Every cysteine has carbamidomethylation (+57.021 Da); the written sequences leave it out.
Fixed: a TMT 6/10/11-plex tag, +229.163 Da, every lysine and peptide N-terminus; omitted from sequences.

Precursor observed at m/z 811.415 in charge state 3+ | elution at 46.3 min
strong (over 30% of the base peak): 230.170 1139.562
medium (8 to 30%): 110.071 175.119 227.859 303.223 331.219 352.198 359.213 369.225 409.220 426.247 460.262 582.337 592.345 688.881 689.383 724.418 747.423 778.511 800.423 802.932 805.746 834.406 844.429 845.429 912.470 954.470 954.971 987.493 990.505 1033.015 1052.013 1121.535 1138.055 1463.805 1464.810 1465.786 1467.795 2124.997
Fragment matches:
  175.119 y1
  369.225 y3
  426.247 y4
  582.337 y6
  331.219 b1
  460.262 b2
  834.406 b6
  954.470 b14²⁺
  352.198 y3-NH3
  409.220 y4-NH3
  303.223 a1
  805.746 precursor-NH3³⁺
  230.170 whole tag
  954.971 b14²⁺ 13C
First choice: TETSGETGEENEKGVGPPR - 0.99
Mods: only the fixed ones | Elemental formula: C95[13C]8H168N26[15N]2O39 | Bond coverage: 8 of 18 | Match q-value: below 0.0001 | Source protein: Regulatory protein zeste (Dmel\CG3548, Q9W140) | Species: Drosophila melanogaster | Stretches of unproven order: T3-E6, T7-K13

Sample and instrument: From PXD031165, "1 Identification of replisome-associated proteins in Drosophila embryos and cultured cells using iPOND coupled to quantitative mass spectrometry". The sample was sourced from Drosophila melanogaster. Recorded for this sample: extract: iPOND streptavidin pull-down of EdU-labelled nascent chromatin; multiplexed conditions: EdU pulse and thymidine chase replicates. The protease used was trypsin. Precursor fragmentation: HCD.